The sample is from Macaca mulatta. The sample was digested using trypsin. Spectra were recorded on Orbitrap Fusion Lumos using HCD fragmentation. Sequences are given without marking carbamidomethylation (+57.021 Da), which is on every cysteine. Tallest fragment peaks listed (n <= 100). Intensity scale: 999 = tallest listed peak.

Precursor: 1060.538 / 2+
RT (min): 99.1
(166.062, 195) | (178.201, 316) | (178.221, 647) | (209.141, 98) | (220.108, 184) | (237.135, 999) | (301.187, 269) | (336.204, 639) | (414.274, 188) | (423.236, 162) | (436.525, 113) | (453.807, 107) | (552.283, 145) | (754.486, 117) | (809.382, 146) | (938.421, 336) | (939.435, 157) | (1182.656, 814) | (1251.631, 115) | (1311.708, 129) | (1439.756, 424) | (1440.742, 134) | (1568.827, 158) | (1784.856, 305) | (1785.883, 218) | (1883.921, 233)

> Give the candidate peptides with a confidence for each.
VHVSEEGAEPEAMLQVLGPK
Confidence: 99%

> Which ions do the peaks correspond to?
209.141 → a2
237.135 → b2
301.187 → y3
336.204 → b3
414.274 → y4
423.236 → b4
552.283 → b5
754.486 → y7
809.382 → b8
938.421 → b9
1182.656 → y11
1311.708 → y12
1439.756 → y14
1568.827 → y15
1784.856 → y17
1883.921 → y18

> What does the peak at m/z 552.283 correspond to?
The annotation at m/z 552.283 is b5, which stands for the first 5 residues (VHVSE), charge 1+.

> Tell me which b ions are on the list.
b2, b3, b4, b5, b8 and b9.

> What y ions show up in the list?
y3, y4, y7, y11, y12, y14, y15, y17 and y18.

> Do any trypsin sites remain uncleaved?
No, none.